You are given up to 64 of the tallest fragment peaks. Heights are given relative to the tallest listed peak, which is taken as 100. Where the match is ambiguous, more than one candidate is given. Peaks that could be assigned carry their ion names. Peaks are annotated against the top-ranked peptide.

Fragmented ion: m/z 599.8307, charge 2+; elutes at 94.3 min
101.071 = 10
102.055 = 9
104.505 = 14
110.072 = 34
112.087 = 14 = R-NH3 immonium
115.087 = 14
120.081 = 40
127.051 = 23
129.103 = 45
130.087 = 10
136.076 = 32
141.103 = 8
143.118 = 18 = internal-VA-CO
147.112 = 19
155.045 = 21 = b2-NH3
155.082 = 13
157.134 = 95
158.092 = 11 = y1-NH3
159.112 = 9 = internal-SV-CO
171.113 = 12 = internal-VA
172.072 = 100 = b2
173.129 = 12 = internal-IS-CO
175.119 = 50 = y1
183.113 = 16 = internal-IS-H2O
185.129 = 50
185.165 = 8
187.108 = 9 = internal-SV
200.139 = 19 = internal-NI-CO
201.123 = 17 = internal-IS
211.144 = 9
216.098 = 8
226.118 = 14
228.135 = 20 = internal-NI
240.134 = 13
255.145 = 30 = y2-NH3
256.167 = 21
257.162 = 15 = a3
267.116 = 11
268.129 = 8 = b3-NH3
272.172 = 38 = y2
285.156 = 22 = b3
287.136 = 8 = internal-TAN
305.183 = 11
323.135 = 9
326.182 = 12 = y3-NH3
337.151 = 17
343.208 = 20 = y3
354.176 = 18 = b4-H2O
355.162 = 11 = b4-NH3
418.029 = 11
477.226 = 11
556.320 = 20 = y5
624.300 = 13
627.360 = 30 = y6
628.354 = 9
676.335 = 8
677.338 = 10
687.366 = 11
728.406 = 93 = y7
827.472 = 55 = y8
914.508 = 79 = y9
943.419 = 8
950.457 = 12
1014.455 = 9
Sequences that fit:
  GNISVTANVAPR (0.99)
PTMs: none
Precursor error: +0.2 ppm
Protein match: 4-hydroxy-tetrahydrodipicolinate synthase (dapA_2, A0ABR4R9T3)
Species: Bordetella bronchiseptica
Neutral mass: 1197.647 Da
Stretches of unproven order: G1-N2, N8-V9
Looks chimeric with: AIAATM(+15.99)FGDASK/2 at m/z 599.79, with y1 (147.11); b2 (185.13); b3 (256.17); y3 (305.18); y6 (624.30); y9 (943.42); y10 (1014.46)

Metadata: Species: Bordetella bronchiseptica. The protease here was trypsin. MS/MS acquired on Q Exactive.